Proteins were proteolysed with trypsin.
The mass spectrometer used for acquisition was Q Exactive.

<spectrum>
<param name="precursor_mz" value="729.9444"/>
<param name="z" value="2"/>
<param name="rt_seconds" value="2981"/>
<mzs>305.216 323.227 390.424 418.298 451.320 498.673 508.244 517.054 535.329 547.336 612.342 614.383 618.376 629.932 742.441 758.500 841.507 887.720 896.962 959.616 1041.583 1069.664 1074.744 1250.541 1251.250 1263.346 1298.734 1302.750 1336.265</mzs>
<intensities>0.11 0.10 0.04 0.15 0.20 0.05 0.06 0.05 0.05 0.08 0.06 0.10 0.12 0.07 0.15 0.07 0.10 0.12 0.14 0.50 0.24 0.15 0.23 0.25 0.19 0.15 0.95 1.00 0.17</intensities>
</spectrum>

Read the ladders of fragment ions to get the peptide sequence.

Charge 2+ and m/z 729.9444 put the neutral mass of the precursor at 1457.874 Da.

Series: y; read from: C-terminus; start: water plus a proton (19.018):
y1 451.320: +432.302 = K(+304.21)
y2 614.383: +163.063 = Y
y3 742.441: +128.058 = Q
y4 841.507: +99.066 = V
y6 1041.583: +200.076 = possibly A + E (order not shown)
Spacing between the final y ion and MH+: 417.30 = L/I with the terminal +304.21

The b series goes from the N-terminus, and its starting value is a proton (1.007):
b1 418.298: +417.291 = L/I with the terminal +304.21
b2 547.336: +129.038 = E
b3 618.376: +71.040 = A

The spectrum is assigned to [+304.2071]-LEAVQYK[+304.2071], calculated mass 1457.874 Da. The ladders do not distinguish L from I.

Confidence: 0.99
Fragment annotation: 1041.583 is y_6, 451.320 is y_1, 418.298 is b_1, 742.441 is y_3, 618.376 is b_3, 305.216 is tag ion, 841.507 is y_4, 614.383 is y_2, 547.336 is b_2